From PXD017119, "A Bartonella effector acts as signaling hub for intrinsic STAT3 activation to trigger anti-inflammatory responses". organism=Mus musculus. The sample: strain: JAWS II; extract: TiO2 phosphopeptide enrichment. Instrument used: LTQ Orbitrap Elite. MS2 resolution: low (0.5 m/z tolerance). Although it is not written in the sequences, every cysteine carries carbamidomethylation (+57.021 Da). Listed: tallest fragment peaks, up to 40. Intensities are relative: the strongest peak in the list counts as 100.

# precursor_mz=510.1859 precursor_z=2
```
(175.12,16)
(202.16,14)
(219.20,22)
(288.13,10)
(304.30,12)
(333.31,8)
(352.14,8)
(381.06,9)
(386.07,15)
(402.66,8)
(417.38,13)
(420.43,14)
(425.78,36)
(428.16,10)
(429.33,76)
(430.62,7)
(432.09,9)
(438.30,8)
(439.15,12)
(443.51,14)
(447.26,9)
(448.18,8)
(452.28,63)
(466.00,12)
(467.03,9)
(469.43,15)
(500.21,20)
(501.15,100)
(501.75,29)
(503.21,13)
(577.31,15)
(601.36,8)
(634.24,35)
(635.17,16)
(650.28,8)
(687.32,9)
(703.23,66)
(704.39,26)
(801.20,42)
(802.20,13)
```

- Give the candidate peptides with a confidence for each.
  AM[+15.9949]S[+79.9663]GSWER
Estimated probability: 0.99

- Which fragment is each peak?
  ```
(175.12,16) y1
(202.16,14) ?
(219.20,22) b2
(288.13,10) b3-H3PO4
(304.30,12) y2
(333.31,8) ?
(352.14,8) ?
(381.06,9) ?
(386.07,15) b3
(402.66,8) ?
(417.38,13) ?
(420.43,14) ?
(425.78,36) y7-H3PO4^2
(428.16,10) ?
(429.33,76) ?
(430.62,7) ?
(432.09,9) b5-H3PO4
(438.30,8) ?
(439.15,12) ?
(443.51,14) ?
(447.26,9) ?
(448.18,8) ?
(452.28,63) ?
(466.00,12) ?
(467.03,9) ?
(469.43,15) ?
(500.21,20) ?
(501.15,100) precursor-H2O^2
(501.75,29) ?
(503.21,13) ?
(577.31,15) y4
(601.36,8) ?
(634.24,35) y5
(635.17,16) y5 13C
(650.28,8) ?
(687.32,9) ?
(703.23,66) y6-H3PO4
(704.39,26) y6-H3PO4 13C
(801.20,42) y6
(802.20,13) y6 13C
```